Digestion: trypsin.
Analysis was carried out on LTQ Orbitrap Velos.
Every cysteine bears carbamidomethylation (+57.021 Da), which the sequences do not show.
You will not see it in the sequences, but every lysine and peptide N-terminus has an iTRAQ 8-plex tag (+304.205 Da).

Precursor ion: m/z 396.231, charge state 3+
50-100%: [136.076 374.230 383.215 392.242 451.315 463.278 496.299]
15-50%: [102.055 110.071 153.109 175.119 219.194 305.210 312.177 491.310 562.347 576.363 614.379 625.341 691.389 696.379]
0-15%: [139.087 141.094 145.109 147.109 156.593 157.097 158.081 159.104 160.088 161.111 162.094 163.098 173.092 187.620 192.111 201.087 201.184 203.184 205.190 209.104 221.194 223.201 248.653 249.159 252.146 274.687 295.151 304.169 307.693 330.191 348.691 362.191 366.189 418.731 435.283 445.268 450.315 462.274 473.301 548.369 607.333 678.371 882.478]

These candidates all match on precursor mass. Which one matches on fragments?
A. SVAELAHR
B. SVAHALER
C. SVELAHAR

A, namely SVAELAHR.

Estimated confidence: very high, 99%
Peak annotations: y1 (175.12); y2 (312.18); y2++ (156.59); y3 (383.22); y3++ (192.11); y4 (496.30); y4++ (248.65); y5 (625.34); y6 (696.38); y6++ (348.69); b1 (392.24); b2 (491.31); b3 (562.35); b4 (691.39); y2-NH3 (295.15); y3-NH3 (366.19); y5-H2O (607.33); y5-H2O++ (304.17); y6-H2O (678.37); b2-H2O (473.30); internal-AE-CO (173.09); internal-AE (201.09); internal-AH (209.10); E immonium (102.06); H immonium (110.07); intact tag (305.21)